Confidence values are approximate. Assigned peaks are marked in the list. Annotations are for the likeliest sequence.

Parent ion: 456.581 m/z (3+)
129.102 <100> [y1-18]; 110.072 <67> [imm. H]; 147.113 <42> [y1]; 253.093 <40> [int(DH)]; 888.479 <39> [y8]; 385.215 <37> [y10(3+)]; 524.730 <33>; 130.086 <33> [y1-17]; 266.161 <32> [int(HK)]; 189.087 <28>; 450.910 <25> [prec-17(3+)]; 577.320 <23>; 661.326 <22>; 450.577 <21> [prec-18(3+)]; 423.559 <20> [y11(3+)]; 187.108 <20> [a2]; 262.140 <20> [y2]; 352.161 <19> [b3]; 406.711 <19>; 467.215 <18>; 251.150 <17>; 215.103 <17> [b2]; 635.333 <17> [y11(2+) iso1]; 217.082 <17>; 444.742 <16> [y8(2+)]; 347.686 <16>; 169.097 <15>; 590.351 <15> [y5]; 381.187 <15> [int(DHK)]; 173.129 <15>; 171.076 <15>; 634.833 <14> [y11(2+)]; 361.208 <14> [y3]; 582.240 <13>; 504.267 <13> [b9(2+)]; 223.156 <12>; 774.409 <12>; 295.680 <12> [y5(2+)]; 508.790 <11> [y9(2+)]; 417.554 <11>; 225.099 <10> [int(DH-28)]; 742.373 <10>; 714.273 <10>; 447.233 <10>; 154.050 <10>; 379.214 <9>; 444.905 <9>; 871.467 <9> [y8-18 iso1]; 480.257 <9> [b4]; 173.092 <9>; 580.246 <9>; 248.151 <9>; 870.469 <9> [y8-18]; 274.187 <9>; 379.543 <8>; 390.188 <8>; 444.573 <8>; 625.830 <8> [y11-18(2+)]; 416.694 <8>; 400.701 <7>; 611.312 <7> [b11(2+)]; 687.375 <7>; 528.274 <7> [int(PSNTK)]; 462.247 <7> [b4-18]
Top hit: VDHKPSNTKVDK (prob. 99%)
Formula: C58H98N18O20; Bonds covered: 8 of 11; Neutral mass: 1366.721 Da

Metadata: The sample material stems from Homo sapiens. The sample: material: serum antibodies; clinical group: pemphigus; extract: desmoglein affinity-purified (bound) fraction; method: LC-MS/MS, Q Exactive Plus. Dissociation method: HCD.